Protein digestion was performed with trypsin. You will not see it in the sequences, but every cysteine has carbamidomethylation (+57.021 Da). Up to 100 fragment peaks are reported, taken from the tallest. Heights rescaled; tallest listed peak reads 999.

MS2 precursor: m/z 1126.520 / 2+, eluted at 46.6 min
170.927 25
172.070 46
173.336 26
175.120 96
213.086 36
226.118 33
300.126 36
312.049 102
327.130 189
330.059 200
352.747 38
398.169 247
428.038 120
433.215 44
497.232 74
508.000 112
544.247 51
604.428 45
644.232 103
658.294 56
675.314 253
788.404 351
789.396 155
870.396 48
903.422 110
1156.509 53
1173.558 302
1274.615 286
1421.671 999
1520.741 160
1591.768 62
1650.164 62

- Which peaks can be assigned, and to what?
  y1 175.120
y4 433.215
y6 675.314
y7 788.404
y8 903.422
y11 1173.558
y12 1274.615
y13 1421.671
y14 1520.741
y15 1591.768
b2 172.070
y5-NH3 544.247
y6-NH3 658.294
b6-NH3 644.232
internal PD 213.086
internal PDN 327.130
internal PDNA 398.169
internal PDNAV 497.232

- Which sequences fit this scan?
  - GNYPDNAVFTGNVDINQGNSR (almost certain, 99%)

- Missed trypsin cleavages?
  None present.

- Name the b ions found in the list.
  b2.